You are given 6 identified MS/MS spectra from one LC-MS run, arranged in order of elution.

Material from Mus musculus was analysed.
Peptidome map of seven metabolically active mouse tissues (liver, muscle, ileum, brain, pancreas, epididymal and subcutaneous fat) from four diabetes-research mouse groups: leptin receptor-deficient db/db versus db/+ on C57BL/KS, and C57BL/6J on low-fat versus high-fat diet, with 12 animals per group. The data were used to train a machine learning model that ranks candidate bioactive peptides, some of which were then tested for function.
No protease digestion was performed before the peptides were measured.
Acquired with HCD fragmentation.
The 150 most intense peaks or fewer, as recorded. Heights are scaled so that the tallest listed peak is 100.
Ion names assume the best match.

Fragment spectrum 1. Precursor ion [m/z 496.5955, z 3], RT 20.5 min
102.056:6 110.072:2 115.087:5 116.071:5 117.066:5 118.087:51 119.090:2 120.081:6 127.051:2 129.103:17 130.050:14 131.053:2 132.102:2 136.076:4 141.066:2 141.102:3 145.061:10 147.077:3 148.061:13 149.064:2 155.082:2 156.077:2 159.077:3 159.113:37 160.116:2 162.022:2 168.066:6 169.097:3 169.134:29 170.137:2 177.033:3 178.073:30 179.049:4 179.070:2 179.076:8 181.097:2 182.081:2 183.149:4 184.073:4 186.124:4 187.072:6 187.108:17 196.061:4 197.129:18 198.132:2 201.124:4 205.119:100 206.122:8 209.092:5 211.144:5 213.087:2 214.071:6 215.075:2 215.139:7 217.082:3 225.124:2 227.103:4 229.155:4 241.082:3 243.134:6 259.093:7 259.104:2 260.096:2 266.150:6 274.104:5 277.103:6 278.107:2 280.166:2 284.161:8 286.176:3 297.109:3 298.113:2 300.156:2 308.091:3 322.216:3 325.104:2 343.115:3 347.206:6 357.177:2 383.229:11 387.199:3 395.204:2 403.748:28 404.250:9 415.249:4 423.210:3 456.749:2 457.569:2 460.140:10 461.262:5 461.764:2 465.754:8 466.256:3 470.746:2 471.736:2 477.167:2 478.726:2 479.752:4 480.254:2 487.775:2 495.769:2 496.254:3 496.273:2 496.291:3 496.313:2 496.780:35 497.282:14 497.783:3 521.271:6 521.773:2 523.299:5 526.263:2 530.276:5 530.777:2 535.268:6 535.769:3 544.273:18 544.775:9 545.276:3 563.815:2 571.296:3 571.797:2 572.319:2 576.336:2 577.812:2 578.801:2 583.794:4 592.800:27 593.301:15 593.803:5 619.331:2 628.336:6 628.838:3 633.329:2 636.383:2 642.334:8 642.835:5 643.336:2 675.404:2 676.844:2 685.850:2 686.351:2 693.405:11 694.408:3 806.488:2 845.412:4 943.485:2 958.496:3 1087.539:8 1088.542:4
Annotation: 118.087 y1 +V, 205.119 y2 +S, 145.061 b2 +GS, 259.104 b4 +GG, 387.199 b5 +K, 572.319 b7 +GK, 845.412 b10 +SGE, 423.210 b10 2+, 958.496 b11 +I, 479.752 b11 2+, 1087.539 b12 +E, 544.273 b12 2+, 592.800 b13 2+ +P, 642.334 b14 2+ +V, 685.850 b15 2+ +S, 187.108 y2-H2O, 286.176 y3-H2O, 383.229 y4-H2O, 127.051 b2-H2O, 184.073 b3-H2O, 470.746 b11-H2O 2+, 535.268 b12-H2O 2+, 583.794 b13-H2O 2+, 633.329 b14-H2O 2+, 676.844 b15-H2O 2+, 117.066 a2, 159.077 int GE-CO, 169.134 int PV-CO, 186.124 int GK, 187.072 int GE, 197.129 int PV, 209.092 int EP-H2O, 215.139 int EI-CO, 225.124 int EI-H2O, 227.103 int EP, 243.134 int EI, 266.150 int PVS-H2O, 274.104 int SGE, 284.161 int PVS, 300.156 int GEI, 102.056 imm. E, 119.090 y1 M+1, 170.137 int PV-CO M+1, 198.132 int PV M+1, 206.122 y2 M+1, 480.254 b11 2+ M+1, 535.769 b12-H2O 2+ M+1, 544.775 b12 2+ M+1, 545.276 b12 2+ M+2, 593.301 b13 2+ M+1, 593.803 b13 2+ M+2, 642.835 b14 2+ M+1, 643.336 b14 2+ M+2, 686.351 b15 2+ M+1, 1088.542 b12 M+1
Best candidate: GSGGKGKSGEIEPVSV
Confidence: almost certain, 99%
Also possible: none
Mods: none
Precursor neutral mass: 1486.765 Da

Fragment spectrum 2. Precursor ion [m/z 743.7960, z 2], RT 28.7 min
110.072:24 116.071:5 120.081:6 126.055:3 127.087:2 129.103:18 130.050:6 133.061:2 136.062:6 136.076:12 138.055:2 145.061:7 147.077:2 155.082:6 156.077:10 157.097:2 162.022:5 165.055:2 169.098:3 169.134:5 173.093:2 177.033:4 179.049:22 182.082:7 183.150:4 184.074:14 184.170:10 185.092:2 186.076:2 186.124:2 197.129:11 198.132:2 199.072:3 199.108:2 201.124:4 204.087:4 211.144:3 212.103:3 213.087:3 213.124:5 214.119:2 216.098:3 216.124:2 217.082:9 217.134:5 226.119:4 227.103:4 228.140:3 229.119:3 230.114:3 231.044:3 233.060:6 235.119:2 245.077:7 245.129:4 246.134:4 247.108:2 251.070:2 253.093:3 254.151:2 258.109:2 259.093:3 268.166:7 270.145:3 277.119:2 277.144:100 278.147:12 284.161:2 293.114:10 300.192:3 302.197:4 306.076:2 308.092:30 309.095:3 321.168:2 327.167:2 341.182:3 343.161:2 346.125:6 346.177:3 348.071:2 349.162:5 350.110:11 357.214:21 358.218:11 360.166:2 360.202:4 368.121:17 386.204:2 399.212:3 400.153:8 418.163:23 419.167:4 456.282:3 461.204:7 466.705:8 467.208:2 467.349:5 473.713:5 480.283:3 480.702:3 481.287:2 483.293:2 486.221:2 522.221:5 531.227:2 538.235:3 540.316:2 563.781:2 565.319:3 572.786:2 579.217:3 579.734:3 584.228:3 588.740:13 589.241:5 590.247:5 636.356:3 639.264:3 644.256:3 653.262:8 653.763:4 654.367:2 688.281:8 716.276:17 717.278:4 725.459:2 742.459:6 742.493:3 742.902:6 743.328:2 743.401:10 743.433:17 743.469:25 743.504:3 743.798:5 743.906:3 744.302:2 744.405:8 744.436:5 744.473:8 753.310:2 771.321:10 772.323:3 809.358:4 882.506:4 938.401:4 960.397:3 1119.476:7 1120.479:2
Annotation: 182.082 y1 +Y, 771.321 y6, 1119.476 y9 +PNH, 368.121 b3 +DDH, 579.217 b5 +PN, 716.276 b6 +H, 960.397 b8 +PF, 480.702 b8 2+, 531.227 b9 2+ +T, 588.740 b10 2+ +D, 653.262 b11 2+ +E, 293.114 y2-H2O, 753.310 y6-H2O, 350.110 b3-H2O, 522.221 b9-H2O 2+, 579.734 b10-H2O 2+, 644.256 b11-H2O 2+, 688.281 a6, 743.798 parent 2+, 346.125 int TDE, 346.177 int PFT, 349.162 int HPN, 461.204 int PFTD, 486.221 int HPNH, 590.247 int PFTDE, 110.072 imm. H, 120.081 imm. F, 136.076 imm. Y, 589.241 b10 2+ M+1, 653.763 b11 2+ M+1, 717.278 b6 M+1, 744.302 parent 2+ M+1, 772.323 y6 M+1, 1120.479 y9 M+1
Best candidate: DDHPNHPFTDEY
Confidence: almost certain, 99%
Also possible: none
Mods: none
Precursor neutral mass: 1485.577 Da

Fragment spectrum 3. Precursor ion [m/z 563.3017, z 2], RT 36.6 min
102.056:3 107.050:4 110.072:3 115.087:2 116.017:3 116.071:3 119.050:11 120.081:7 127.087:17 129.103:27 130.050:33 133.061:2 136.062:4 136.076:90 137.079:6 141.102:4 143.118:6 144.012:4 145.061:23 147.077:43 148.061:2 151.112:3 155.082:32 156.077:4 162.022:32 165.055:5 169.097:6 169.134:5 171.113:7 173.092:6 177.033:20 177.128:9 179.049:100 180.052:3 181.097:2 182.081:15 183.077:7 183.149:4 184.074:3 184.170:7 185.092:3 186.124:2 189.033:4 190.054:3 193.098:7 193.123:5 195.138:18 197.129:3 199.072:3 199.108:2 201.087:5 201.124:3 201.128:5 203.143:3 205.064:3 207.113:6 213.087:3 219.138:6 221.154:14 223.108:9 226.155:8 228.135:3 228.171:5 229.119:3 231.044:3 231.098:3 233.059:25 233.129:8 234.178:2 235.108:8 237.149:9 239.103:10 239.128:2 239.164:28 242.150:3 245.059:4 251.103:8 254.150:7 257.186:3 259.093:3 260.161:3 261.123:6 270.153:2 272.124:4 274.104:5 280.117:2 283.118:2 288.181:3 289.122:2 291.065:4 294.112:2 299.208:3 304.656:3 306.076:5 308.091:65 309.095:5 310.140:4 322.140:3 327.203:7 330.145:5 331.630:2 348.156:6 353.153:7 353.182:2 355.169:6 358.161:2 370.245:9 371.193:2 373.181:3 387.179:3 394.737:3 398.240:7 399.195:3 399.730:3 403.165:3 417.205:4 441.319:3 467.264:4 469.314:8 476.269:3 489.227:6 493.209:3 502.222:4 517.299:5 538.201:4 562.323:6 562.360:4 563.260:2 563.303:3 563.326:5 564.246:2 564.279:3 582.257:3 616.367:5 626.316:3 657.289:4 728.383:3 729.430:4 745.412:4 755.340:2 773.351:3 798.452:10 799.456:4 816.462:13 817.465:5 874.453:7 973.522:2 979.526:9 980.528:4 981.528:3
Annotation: 147.077 y2 +AG, 310.140 y3 +Y, 657.289 y6 +PYS, 228.171 b2 +VK, 469.314 b5 +GIA, 729.430 b7 +PY, 816.462 b8 +S, 979.526 b9 +Y, 226.155 b5-H2O 2+, 798.452 b8-H2O, 399.730 b8-H2O 2+, 441.319 a5, 563.303 parent 2+, 136.076 imm. Y, 137.079 imm. Y M+1, 799.456 b8-H2O M+1, 817.465 b8 M+1, 980.528 b9 M+1
Best candidate: VKGIAPYSYAG
Confidence: almost certain, 98%
Also possible: none
Mods: none
Precursor neutral mass: 1124.589 Da
Probably mixed in: GPVEEVKELQ, 2+, precursor 564.30. Ions: 155.082 b2, 254.150 b3, 260.161 y2, 517.299 y4, 616.367 y5, 745.412 y6, 874.453 y7, 973.522 y8, 981.528 b9

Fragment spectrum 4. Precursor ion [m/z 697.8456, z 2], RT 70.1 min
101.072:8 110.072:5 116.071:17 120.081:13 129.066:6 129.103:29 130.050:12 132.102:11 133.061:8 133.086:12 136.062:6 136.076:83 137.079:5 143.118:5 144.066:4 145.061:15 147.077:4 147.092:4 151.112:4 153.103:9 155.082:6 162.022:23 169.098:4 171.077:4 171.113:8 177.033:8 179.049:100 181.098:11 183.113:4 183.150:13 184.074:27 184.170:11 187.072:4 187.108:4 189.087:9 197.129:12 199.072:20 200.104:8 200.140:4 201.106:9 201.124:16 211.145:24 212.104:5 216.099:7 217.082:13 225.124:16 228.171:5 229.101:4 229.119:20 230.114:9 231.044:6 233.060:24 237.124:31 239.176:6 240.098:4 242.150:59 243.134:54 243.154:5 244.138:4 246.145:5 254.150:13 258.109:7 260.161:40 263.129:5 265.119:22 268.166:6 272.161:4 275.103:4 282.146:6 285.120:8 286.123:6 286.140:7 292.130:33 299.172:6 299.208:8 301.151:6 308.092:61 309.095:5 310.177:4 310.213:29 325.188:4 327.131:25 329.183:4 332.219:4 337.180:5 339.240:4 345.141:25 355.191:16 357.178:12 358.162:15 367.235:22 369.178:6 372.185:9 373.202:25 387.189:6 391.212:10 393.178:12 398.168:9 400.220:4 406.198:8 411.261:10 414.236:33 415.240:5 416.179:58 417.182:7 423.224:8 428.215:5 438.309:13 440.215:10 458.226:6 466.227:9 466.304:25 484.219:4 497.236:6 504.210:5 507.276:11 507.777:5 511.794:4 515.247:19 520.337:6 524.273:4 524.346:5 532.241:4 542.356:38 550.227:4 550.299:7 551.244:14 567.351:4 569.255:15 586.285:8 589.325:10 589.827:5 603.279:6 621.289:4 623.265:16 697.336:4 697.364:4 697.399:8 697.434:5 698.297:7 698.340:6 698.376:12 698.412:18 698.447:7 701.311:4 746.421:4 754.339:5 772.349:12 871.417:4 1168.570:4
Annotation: 132.102 y1 +L, 260.161 y2 +Q, 423.224 y3 +Y, 524.273 y4 +T, 217.082 b2 +DT, 345.141 b3 +Q, 416.179 b4 +A, 515.247 b5 +V, 586.285 b6 +A, 701.311 b7 +D, 772.349 b8 +A, 871.417 b9 +V, 242.150 y2-H2O, 243.134 y2-NH3, 406.198 y3-NH3, 199.072 b2-H2O, 327.131 b3-H2O, 398.168 b4-H2O, 497.236 b5-H2O, 569.255 b6-NH3, 754.339 b8-H2O, 189.087 a2, 254.150 int AVT-H2O, 258.109 int ADA, 272.161 int AVT, 286.140 int VAD, 299.172 int QAV, 301.151 int TQA, 357.178 int AVAD, 387.189 int DAVT, 393.178 int TYQ, 400.220 int TQAV, 101.072 imm. Q, 136.076 imm. Y, 137.079 imm. Y M+1, 243.154 y2-H2O M+1, 244.138 y2-NH3 M+1, 417.182 b4 M+1
Best candidate: DTQAVADAVTYQL
Confidence: almost certain, 99%
Also possible: none
Mods: none
Precursor neutral mass: 1393.677 Da

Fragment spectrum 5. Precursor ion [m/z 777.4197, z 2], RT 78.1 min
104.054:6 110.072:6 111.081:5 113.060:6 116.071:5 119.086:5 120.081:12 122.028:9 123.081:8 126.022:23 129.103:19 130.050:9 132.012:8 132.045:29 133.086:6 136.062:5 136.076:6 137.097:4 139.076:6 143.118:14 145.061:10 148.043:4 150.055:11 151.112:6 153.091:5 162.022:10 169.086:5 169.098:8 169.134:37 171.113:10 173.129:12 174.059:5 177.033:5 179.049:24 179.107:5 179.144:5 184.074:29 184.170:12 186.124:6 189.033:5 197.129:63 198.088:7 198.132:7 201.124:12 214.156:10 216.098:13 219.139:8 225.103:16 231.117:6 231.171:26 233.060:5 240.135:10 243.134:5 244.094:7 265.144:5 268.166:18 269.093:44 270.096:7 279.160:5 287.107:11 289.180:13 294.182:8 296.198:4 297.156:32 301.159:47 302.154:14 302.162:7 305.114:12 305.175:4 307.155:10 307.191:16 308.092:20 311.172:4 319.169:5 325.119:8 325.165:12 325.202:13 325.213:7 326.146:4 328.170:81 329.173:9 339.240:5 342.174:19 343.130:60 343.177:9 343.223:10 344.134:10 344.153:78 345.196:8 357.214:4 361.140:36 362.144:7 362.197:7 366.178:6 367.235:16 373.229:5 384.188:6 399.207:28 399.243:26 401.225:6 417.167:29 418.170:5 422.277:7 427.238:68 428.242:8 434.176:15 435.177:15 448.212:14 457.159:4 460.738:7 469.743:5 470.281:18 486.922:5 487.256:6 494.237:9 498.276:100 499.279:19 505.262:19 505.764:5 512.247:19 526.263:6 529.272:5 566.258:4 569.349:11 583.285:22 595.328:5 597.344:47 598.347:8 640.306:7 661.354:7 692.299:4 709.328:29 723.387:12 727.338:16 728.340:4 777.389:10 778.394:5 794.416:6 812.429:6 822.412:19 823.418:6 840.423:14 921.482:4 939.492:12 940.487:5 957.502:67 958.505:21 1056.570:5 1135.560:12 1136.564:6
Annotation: 231.171 y2 +LV, 661.354 y7, 957.502 y10 +PAQ, 1056.570 y11 +V, 171.113 b2 +AV, 268.166 b3 +P, 367.235 b4 +V, 498.276 b5 +M, 597.344 b6 +V, 357.214 y4-H2O, 939.492 y10-H2O, 143.118 a2, 339.240 a4, 470.281 a5, 569.349 a6, 104.054 imm. M, 499.279 b5 M+1, 598.347 b6 M+1, 940.487 y10-H2O M+1, 958.505 y10 M+1
Best candidate: AVPVMVPAQSQAGSLV
Confidence: highly likely, 90%
Also possible: none
Mods: none
Precursor neutral mass: 1552.825 Da

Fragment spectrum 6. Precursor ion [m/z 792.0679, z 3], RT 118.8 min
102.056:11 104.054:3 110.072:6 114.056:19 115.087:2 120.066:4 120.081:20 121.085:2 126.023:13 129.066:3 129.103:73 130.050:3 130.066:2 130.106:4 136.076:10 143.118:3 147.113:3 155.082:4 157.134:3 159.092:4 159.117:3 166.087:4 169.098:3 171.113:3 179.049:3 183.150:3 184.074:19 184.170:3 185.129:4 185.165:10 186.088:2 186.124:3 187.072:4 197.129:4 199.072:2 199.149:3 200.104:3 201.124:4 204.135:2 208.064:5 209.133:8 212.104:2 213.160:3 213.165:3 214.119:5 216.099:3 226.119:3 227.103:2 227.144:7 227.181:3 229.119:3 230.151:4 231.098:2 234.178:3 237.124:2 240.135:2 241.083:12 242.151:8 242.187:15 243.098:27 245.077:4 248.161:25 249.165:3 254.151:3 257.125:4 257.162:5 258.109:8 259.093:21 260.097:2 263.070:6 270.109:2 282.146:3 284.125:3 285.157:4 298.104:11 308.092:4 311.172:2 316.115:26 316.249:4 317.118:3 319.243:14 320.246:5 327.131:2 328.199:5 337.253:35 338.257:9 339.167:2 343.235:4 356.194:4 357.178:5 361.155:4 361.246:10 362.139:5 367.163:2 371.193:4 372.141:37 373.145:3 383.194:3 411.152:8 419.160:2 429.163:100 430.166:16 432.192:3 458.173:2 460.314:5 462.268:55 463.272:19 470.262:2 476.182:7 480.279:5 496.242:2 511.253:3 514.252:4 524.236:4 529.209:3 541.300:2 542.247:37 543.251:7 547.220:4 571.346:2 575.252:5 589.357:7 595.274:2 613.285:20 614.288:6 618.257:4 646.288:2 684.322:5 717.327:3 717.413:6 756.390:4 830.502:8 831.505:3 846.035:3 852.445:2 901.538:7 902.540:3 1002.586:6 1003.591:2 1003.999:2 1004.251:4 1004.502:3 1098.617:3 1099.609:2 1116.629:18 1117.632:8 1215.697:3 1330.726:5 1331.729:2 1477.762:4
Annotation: 120.066 y1 +T, 248.161 y2 +K, 361.246 y3 +L, 460.314 y4 +V, 589.357 y5 +E, 717.413 y6 +Q, 830.502 y7 +L, 901.538 y8 +A, 1002.586 y9 +T, 1116.629 y10 +N, 1215.697 y11 +V, 1330.726 y12 +D, 1477.762 y13 +M(+15.99), 114.056 b1 +(+42.01)-A, 243.098 b2 +E, 372.141 b3 +E, 429.163 b4 +G, 542.247 b5 +I, 613.285 b6 +A, 684.322 b7 +A, 102.056 y1-H2O, 230.151 y2-H2O, 343.235 y3-H2O, 571.346 y5-H2O, 1098.617 y10-H2O, 411.152 b4-H2O, 524.236 b5-H2O, 595.274 b6-H2O, 514.252 a5, 129.066 int AG, 143.118 int GI-CO, 157.134 int IA-CO, 171.113 int GI, 185.129 int IA, 185.165 int VL-CO, 186.088 int AGG, 186.124 int VN-CO, 187.072 int EG, 200.104 int AAG, 201.124 int EV-CO, 213.160 int VL, 214.119 int VN, 216.099 int NT, 229.119 int EV, 231.098 int EE-CO, 241.083 int EE-H2O, 242.151 int LQ, 242.187 int LK, 257.125 int AAGG, 258.109 int QE, 259.093 int EE, 263.070 int M(+15.99)D, 285.157 int AGGV, 298.104 int EEG-H2O, 316.115 int EEG, 339.167 int QEV-H2O, 357.178 int QEV, 361.155 int GGVM(+15.99), 362.139 int VM(+15.99)D, 371.193 int LQE, 419.160 int GVM(+15.99)D, 470.262 int LQEV, 476.182 int M(+15.99)DVN, 104.054 imm. M, 249.165 y2 M+1, 260.097 int EE M+1, 317.118 int EEG M+1, 373.145 b3 M+1, 430.166 b4 M+1, 543.251 b5 M+1, 614.288 b6 M+1, 831.505 y7 M+1, 902.540 y8 M+1, 1003.591 y9 M+1, 1117.632 y10 M+1, 1331.729 y12 M+1
Best candidate: (+42.01)-AEEGIAAGGVM(+15.99)DVNTALQEVLKT
Confidence: almost certain, 99%
Also possible: none
Mods: acetylation on the N-terminus and oxidation on M11
Precursor neutral mass: 2373.182 Da